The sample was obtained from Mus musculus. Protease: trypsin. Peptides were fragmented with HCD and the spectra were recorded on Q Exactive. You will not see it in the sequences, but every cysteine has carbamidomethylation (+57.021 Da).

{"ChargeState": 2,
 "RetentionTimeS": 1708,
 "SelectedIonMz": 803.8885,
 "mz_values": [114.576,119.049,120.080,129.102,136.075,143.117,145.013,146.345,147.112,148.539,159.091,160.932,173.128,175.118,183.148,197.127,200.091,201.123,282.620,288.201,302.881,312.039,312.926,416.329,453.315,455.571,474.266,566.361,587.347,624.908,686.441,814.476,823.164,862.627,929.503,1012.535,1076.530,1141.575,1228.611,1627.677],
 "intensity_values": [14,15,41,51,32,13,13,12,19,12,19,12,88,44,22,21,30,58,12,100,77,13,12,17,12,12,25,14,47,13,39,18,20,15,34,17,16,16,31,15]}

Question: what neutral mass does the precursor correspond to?
Taking the proton mass 1.00728 off the m/z and then multiplying by 2 gives 1605.762 Da.

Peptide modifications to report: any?
Yes, this peptide has oxidation on M6 and deamidation on N12.

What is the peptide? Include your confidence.
SLNSEM(+15.99)DNILAN(+0.98)LR (99%)

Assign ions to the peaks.
288.201 y2 | 173.128 a2 | 201.123 b2 | 587.347 y5 | 175.118 y1 | 929.503 y8 | 1228.611 y11-CH4SO | 474.266 y4 | 814.476 y7 | 1012.535 y9-CH4SO | 1141.575 y10-CH4SO | 1076.530 y9

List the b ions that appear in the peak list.
b2.

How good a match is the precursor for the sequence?
From the calculated m/z, 803.8907, an error of -2.7 ppm follows.

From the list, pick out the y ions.
y1, y2, y4, y5, y7, y8 and y9.